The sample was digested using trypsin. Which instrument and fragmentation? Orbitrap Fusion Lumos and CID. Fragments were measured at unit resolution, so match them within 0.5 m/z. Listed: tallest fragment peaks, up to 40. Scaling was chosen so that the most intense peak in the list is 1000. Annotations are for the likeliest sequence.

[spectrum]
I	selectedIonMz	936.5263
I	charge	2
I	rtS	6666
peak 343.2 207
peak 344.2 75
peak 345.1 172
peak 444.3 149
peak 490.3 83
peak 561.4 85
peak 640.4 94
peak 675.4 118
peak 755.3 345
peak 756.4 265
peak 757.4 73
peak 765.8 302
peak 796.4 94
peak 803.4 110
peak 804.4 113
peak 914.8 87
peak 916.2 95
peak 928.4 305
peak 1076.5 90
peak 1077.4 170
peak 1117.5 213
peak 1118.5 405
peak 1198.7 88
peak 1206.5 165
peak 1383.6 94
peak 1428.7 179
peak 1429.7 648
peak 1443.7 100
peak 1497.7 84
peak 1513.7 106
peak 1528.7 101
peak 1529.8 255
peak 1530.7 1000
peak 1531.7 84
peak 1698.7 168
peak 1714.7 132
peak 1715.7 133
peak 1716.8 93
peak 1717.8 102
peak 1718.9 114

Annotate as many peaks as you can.
| m/z | ion |
|---|---|
| 928.4 | parent-NH3²⁺ |
| 765.8 | y11²⁺ |
| 1529.8 | y11 |
| 343.2 | b1 |
| 675.4 | y4 |
| 803.4 | y5 |
| 796.4 | b5 |
| 1076.5 | y7 |
| 561.4 | y3 |
| 490.3 | y2 |

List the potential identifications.
1) (tmt)-LPNLEC(cam)IQNANK(tmt) (prob. 99%)

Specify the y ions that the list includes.
y2, y3, y4, y5, y7 and y11.

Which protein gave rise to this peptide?
E3 ubiquitin-protein ligase UBR5 (UBR5, O95071), residues 2309 to 2320.

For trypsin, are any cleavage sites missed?
There are none.

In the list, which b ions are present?
b1 and b5.